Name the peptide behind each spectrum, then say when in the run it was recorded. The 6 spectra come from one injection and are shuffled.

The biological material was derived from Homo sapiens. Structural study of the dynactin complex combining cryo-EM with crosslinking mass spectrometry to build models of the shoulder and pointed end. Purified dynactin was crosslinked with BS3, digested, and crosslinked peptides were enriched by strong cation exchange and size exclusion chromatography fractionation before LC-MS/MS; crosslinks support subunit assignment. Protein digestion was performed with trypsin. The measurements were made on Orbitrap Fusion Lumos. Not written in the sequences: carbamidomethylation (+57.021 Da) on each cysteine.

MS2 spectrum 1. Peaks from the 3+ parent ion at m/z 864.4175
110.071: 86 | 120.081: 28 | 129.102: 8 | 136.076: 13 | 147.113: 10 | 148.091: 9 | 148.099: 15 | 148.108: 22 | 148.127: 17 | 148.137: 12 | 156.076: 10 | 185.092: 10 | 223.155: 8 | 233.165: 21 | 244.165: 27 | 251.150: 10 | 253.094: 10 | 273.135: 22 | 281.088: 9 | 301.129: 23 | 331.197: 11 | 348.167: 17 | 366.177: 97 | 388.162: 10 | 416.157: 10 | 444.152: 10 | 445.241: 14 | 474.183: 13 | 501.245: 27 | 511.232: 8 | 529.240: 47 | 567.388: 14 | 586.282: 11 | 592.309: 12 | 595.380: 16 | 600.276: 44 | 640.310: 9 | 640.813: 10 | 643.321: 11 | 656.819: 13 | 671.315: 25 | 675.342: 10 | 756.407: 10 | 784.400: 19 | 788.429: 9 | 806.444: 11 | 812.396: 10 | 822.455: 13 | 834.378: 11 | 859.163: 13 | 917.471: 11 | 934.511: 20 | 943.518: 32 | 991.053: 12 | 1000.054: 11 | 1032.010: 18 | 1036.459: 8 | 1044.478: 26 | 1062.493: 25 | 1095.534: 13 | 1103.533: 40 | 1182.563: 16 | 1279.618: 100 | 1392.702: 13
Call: LDHYPSVSYHLPSSSDTLFNSPK (0.99)
Peak assignments:
110.071: 86 imm H | 120.081: 28 imm F | 129.102: 8 y1-H2O | 136.076: 13 imm Y | 147.113: 10 y1 | 148.091: 9 none | 148.099: 15 none | 148.108: 22 none | 148.127: 17 none | 148.137: 12 none | 156.076: 10 none | 185.092: 10 internal PS | 223.155: 8 internal HL-CO | 233.165: 21 none | 244.165: 27 y2 | 251.150: 10 internal HL | 253.094: 10 internal DH | 273.135: 22 internal HY-CO | 281.088: 9 none | 301.129: 23 internal HY | 331.197: 11 y3 | 348.167: 17 b3-H2O | 366.177: 97 b3 | 388.162: 10 internal SYH | 416.157: 10 internal DHY | 444.152: 10 none | 445.241: 14 y4 | 474.183: 13 internal PSSSD | 501.245: 27 a4 | 511.232: 8 b4-H2O | 529.240: 47 b4 | 567.388: 14 none | 586.282: 11 none | 592.309: 12 y5 | 595.380: 16 none | 600.276: 44 b10++ | 640.310: 9 y12++ | 640.813: 10 y12++ isotope | 643.321: 11 none | 656.819: 13 b11++ | 671.315: 25 internal PSVSYH | 675.342: 10 none | 756.407: 10 none | 784.400: 19 a7 | 788.429: 9 y7-H2O | 806.444: 11 y7 | 812.396: 10 b7 | 822.455: 13 none | 834.378: 11 none | 859.163: 13 none | 917.471: 11 none | 934.511: 20 none | 943.518: 32 none | 991.053: 12 none | 1000.054: 11 none | 1032.010: 18 y19++ | 1036.459: 8 none | 1044.478: 26 b9-H2O | 1062.493: 25 b9 | 1095.534: 13 y10 | 1103.533: 40 none | 1182.563: 16 y11 | 1279.618: 100 y12 | 1392.702: 13 y13
RT: 37.6 min

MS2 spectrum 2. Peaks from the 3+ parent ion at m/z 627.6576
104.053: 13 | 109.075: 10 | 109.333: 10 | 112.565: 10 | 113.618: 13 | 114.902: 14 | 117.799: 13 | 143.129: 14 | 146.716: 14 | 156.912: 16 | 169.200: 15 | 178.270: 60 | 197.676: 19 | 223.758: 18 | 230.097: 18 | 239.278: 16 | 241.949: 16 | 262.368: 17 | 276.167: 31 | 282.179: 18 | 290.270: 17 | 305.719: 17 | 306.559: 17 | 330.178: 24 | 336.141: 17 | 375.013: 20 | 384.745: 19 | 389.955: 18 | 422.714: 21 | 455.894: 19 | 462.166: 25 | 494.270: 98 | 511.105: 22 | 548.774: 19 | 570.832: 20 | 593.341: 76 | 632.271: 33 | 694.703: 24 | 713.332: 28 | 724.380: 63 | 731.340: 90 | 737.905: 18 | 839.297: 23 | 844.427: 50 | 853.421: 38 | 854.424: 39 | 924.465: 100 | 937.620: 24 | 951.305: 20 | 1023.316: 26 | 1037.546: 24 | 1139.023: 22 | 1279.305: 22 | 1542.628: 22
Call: DM(+15.99)QALGVLLAEMVFATR (0.99)
Peak assignments:
104.053: 13 imm M | 109.075: 10 none | 109.333: 10 none | 112.565: 10 none | 113.618: 13 none | 114.902: 14 none | 117.799: 13 none | 143.129: 14 none | 146.716: 14 none | 156.912: 16 none | 169.200: 15 none | 178.270: 60 none | 197.676: 19 none | 223.758: 18 none | 230.097: 18 none | 239.278: 16 none | 241.949: 16 none | 262.368: 17 none | 276.167: 31 y2 | 282.179: 18 none | 290.270: 17 none | 305.719: 17 none | 306.559: 17 none | 330.178: 24 y3-NH3 | 336.141: 17 none | 375.013: 20 none | 384.745: 19 none | 389.955: 18 none | 422.714: 21 none | 455.894: 19 none | 462.166: 25 b4 | 494.270: 98 y4 | 511.105: 22 none | 548.774: 19 none | 570.832: 20 none | 593.341: 76 y5 | 632.271: 33 b6 | 694.703: 24 none | 713.332: 28 b7-H2O | 724.380: 63 y6 | 731.340: 90 b7 | 737.905: 18 none | 839.297: 23 none | 844.427: 50 b8 | 853.421: 38 y7 | 854.424: 39 y7 isotope | 924.465: 100 y8 | 937.620: 24 none | 951.305: 20 none | 1023.316: 26 none | 1037.546: 24 y9 | 1139.023: 22 none | 1279.305: 22 none | 1542.628: 22 none
RT: 94.5 min

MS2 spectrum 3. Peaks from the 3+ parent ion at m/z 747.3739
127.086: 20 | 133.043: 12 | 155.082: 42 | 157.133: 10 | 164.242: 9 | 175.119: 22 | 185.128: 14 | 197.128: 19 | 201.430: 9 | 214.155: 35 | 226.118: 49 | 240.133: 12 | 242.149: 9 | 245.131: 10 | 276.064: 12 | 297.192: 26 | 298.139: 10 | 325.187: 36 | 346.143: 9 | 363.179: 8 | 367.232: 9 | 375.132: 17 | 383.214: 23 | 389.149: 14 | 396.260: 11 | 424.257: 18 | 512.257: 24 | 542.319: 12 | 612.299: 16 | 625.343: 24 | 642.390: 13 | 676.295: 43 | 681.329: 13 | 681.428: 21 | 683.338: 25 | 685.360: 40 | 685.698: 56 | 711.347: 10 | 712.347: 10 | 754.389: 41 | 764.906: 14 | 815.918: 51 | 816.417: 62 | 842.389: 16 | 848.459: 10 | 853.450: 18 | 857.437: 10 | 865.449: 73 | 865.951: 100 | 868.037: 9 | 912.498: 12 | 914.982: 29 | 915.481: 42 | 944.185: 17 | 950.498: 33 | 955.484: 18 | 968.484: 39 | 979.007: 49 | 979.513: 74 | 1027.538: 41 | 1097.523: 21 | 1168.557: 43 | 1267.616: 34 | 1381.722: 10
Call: QLLCDVMIVAEDVEIEAHR (0.99)
Peak assignments:
127.086: 20 none | 133.043: 12 imm C(cam) | 155.082: 42 none | 157.133: 10 none | 164.242: 9 none | 175.119: 22 y1 | 185.128: 14 none | 197.128: 19 none | 201.430: 9 none | 214.155: 35 a2 | 226.118: 49 none | 240.133: 12 none | 242.149: 9 b2 | 245.131: 10 none | 276.064: 12 none | 297.192: 26 none | 298.139: 10 none | 325.187: 36 none | 346.143: 9 internal DVM | 363.179: 8 none | 367.232: 9 none | 375.132: 17 internal CDV | 383.214: 23 y3 | 389.149: 14 internal LCD | 396.260: 11 none | 424.257: 18 none | 512.257: 24 y4 | 542.319: 12 none | 612.299: 16 none | 625.343: 24 y5 | 642.390: 13 none | 676.295: 43 none | 681.329: 13 none | 681.428: 21 none | 683.338: 25 none | 685.360: 40 none | 685.698: 56 none | 711.347: 10 b6-H2O | 712.347: 10 none | 754.389: 41 y6 | 764.906: 14 none | 815.918: 51 none | 816.417: 62 none | 842.389: 16 b7-H2O | 848.459: 10 none | 853.450: 18 y7 | 857.437: 10 none | 865.449: 73 none | 865.951: 100 none | 868.037: 9 none | 912.498: 12 none | 914.982: 29 none | 915.481: 42 none | 944.185: 17 none | 950.498: 33 none | 955.484: 18 none | 968.484: 39 y8 | 979.007: 49 none | 979.513: 74 none | 1027.538: 41 none | 1097.523: 21 y9 | 1168.557: 43 y10 | 1267.616: 34 y11 | 1381.722: 10 none
RT: 68.9 min

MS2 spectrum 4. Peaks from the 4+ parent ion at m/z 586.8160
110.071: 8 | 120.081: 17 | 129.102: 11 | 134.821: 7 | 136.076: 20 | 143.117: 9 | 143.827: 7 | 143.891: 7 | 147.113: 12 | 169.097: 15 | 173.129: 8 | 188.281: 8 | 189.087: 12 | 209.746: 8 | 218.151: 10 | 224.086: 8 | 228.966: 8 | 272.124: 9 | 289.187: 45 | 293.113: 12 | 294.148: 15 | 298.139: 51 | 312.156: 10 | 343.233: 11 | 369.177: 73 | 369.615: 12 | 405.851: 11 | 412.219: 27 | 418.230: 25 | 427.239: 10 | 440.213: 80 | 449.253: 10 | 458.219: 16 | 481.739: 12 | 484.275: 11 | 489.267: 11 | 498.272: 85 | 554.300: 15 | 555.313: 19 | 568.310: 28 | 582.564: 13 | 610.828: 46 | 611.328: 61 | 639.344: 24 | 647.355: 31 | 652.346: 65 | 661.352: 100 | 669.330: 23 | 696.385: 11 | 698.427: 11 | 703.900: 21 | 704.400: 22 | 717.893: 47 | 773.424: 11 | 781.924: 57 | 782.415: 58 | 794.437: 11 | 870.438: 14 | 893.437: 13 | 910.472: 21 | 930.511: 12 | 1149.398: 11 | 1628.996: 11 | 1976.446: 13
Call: RVQTERPQPQTLQLDFLM(+15.99)K (0.99)
Peak assignments:
110.071: 8 none | 120.081: 17 b2-NH3++ | 129.102: 11 y1-H2O | 134.821: 7 none | 136.076: 20 none | 143.117: 9 none | 143.827: 7 none | 143.891: 7 none | 147.113: 12 y1 | 169.097: 15 none | 173.129: 8 none | 188.281: 8 none | 189.087: 12 none | 209.746: 8 none | 218.151: 10 none | 224.086: 8 none | 228.966: 8 none | 272.124: 9 none | 289.187: 45 none | 293.113: 12 none | 294.148: 15 y2 | 298.139: 51 none | 312.156: 10 none | 343.233: 11 y3-CH4SO | 369.177: 73 none | 369.615: 12 none | 405.851: 11 none | 412.219: 27 none | 418.230: 25 none | 427.239: 10 none | 440.213: 80 none | 449.253: 10 none | 458.219: 16 none | 481.739: 12 none | 484.275: 11 none | 489.267: 11 b8-H2O++ | 498.272: 85 b8++ | 554.300: 15 y4 | 555.313: 19 none | 568.310: 28 internal PQTLQ | 582.564: 13 parent-NH3++++ | 610.828: 46 b10++ | 611.328: 61 b10++ isotope | 639.344: 24 none | 647.355: 31 none | 652.346: 65 b11-H2O++ | 661.352: 100 b11++ | 669.330: 23 y5 | 696.385: 11 none | 698.427: 11 none | 703.900: 21 none | 704.400: 22 none | 717.893: 47 b12++ | 773.424: 11 none | 781.924: 57 b13++ | 782.415: 58 y6 | 794.437: 11 none | 870.438: 14 none | 893.437: 13 y7-NH3 | 910.472: 21 y7 | 930.511: 12 none | 1149.398: 11 none | 1628.996: 11 none | 1976.446: 13 none
RT: 33.8 min

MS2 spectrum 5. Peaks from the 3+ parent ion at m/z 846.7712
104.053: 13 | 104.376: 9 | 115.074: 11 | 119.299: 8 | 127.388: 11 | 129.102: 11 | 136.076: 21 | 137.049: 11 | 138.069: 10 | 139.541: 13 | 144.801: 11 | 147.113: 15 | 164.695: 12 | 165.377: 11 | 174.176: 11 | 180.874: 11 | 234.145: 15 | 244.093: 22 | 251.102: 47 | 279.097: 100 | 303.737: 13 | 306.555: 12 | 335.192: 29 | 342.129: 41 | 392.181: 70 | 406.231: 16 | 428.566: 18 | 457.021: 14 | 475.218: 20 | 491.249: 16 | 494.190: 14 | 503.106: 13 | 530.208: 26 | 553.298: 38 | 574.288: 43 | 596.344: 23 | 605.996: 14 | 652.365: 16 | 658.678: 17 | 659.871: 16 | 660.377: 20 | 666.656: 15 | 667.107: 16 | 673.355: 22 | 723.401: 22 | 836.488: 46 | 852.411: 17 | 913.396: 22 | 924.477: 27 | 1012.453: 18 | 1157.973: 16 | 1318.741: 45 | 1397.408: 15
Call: DYLVTVPEDTSPGTQVLAVFATSK (0.99)
Peak assignments:
104.053: 13 none | 104.376: 9 none | 115.074: 11 none | 119.299: 8 none | 127.388: 11 none | 129.102: 11 y1-H2O | 136.076: 21 imm Y | 137.049: 11 none | 138.069: 10 none | 139.541: 13 none | 144.801: 11 none | 147.113: 15 y1 | 164.695: 12 none | 165.377: 11 none | 174.176: 11 none | 180.874: 11 none | 234.145: 15 y2 | 244.093: 22 none | 251.102: 47 a2 | 279.097: 100 b2 | 303.737: 13 none | 306.555: 12 none | 335.192: 29 y3 | 342.129: 41 internal PED | 392.181: 70 b3 | 406.231: 16 y4 | 428.566: 18 none | 457.021: 14 none | 475.218: 20 none | 491.249: 16 b4 | 494.190: 14 none | 503.106: 13 none | 530.208: 26 internal PEDTS | 553.298: 38 y5 | 574.288: 43 b5-H2O | 596.344: 23 internal PGTQVL | 605.996: 14 none | 652.365: 16 y6 | 658.678: 17 none | 659.871: 16 y13++ | 660.377: 20 y13++ isotope | 666.656: 15 none | 667.107: 16 none | 673.355: 22 b6-H2O | 723.401: 22 y7 | 836.488: 46 y8 | 852.411: 17 none | 913.396: 22 none | 924.477: 27 y18++ | 1012.453: 18 none | 1157.973: 16 none | 1318.741: 45 y13 | 1397.408: 15 none
RT: 73.4 min

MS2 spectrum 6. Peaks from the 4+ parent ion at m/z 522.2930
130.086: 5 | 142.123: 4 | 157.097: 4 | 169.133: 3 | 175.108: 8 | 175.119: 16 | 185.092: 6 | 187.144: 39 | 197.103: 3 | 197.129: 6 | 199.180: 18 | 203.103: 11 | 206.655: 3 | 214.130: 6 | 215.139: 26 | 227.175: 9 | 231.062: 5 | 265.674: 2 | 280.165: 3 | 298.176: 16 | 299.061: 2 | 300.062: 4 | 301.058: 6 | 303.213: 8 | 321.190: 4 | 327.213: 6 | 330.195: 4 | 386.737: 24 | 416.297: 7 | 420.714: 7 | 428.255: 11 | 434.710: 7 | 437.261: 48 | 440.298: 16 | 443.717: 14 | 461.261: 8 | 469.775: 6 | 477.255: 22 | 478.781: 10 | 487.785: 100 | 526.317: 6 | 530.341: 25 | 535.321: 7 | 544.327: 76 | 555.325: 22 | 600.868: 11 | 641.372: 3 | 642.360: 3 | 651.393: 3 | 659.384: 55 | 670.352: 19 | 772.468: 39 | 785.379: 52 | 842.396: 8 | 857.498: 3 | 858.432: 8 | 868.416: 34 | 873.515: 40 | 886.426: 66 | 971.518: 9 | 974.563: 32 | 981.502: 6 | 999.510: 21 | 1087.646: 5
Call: GRILDDDTIITTLENLKR (0.99)
Peak assignments:
130.086: 5 none | 142.123: 4 none | 157.097: 4 none | 169.133: 3 none | 175.108: 8 internal TT-CO | 175.119: 16 y1 | 185.092: 6 internal TT-H2O | 187.144: 39 internal TI-CO | 197.103: 3 b2-NH3 | 197.129: 6 internal TI-H2O | 199.180: 18 internal IL-CO | 203.103: 11 internal TT | 206.655: 3 none | 214.130: 6 b2 | 215.139: 26 internal TI | 227.175: 9 internal IL | 231.062: 5 internal DD | 265.674: 2 y4++ | 280.165: 3 none | 298.176: 16 none | 299.061: 2 none | 300.062: 4 none | 301.058: 6 none | 303.213: 8 y2 | 321.190: 4 y5-H2O++ | 327.213: 6 b3 | 330.195: 4 y5++ | 386.737: 24 y6++ | 416.297: 7 y3 | 420.714: 7 none | 428.255: 11 y7-H2O++ | 434.710: 7 b8-H2O++ | 437.261: 48 y7++ | 440.298: 16 b4 | 443.717: 14 b8++ | 461.261: 8 none | 469.775: 6 none | 477.255: 22 none | 478.781: 10 y8-H2O++ | 487.785: 100 y8++ | 526.317: 6 none | 530.341: 25 y4 | 535.321: 7 y9-H2O++ | 544.327: 76 y9++ | 555.325: 22 b5 | 600.868: 11 y10++ | 641.372: 3 y5-H2O | 642.360: 3 y5-NH3 | 651.393: 3 y11++ | 659.384: 55 y5 | 670.352: 19 b6 | 772.468: 39 y6 | 785.379: 52 b7 | 842.396: 8 none | 857.498: 3 none | 858.432: 8 a8 | 868.416: 34 b8-H2O | 873.515: 40 y7 | 886.426: 66 b8 | 971.518: 9 a9 | 974.563: 32 y8 | 981.502: 6 b9-H2O | 999.510: 21 b9 | 1087.646: 5 y9
RT: 50.9 min